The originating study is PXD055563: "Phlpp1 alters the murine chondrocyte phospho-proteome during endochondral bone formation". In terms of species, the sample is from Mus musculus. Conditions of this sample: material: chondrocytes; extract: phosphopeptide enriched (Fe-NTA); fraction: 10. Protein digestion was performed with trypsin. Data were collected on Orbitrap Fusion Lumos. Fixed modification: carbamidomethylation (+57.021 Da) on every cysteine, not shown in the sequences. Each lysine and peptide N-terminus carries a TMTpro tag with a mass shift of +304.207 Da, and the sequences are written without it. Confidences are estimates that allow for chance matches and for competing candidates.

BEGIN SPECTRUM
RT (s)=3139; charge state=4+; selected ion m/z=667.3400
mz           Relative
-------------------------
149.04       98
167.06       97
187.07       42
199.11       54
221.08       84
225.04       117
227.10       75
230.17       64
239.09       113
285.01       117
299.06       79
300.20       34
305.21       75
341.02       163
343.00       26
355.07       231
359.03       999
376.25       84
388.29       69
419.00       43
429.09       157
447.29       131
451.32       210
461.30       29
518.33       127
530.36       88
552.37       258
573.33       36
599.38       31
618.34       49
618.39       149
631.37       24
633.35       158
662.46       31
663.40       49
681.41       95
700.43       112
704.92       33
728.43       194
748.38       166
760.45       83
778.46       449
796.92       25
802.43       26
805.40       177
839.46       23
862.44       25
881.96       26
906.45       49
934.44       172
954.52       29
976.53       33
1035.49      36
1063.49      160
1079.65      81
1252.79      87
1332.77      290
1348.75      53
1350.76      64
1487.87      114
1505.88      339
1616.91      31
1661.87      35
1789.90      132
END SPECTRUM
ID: AAADDGEEPKS(+79.97)EPETK
Match probability: 99%
Lower-ranked matches: -
Molecular formula: C92[13C]21H184N21[15N]6O43P
Calculated monoisotopic mass: 2665.3306 Da
Share of listed intensity explained: 41%
Backbone bonds with an ion: 13 of 15
Protein: DNA repair nuclease/redox regulator APEX1 (Apex1, P28352)
Protein positions: 8-23
Protein's organism: Mus musculus
Neutral mass: 2665.331 Da
Annotated peaks: y4 778.46, y8-H3PO4 1505.88, y2 552.37, y1 451.32, b6 805.40, b7 934.44, b5 748.38, b8 1063.49, b4 633.35, b2 447.29, b3 518.33, y3 681.41, b1 376.25, y4-H2O 760.45, whole tag 305.21, a7 906.45, y3-H2O 663.40, a8 1035.49, b11-H3PO4 1661.87, y7-H3PO4++ 704.92, y6-H3PO4 976.53, y8++ 802.43, b10++ 796.92